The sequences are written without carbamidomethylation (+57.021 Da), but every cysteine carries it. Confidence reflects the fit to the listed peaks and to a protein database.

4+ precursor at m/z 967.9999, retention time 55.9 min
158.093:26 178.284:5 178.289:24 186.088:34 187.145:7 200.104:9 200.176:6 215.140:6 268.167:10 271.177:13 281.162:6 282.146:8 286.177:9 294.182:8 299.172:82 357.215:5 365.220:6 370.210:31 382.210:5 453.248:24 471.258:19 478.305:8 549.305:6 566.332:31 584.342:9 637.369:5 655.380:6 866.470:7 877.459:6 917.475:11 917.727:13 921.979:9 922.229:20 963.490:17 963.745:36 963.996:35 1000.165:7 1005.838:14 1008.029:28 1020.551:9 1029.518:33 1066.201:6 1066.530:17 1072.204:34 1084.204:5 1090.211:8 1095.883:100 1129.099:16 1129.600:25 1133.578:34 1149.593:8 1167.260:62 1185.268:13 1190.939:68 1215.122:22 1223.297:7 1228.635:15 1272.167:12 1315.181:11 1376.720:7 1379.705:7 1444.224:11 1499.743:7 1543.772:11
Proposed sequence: no peptide assigned
Observed mass: 3867.970 Da

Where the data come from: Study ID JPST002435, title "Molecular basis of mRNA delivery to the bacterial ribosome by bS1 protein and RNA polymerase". Species: Escherichia coli. Sample details: fraction: peptide SEC fraction 6. Digestion protease: trypsin. The instrument in this experiment was Orbitrap Fusion Lumos; ions were fragmented by HCD.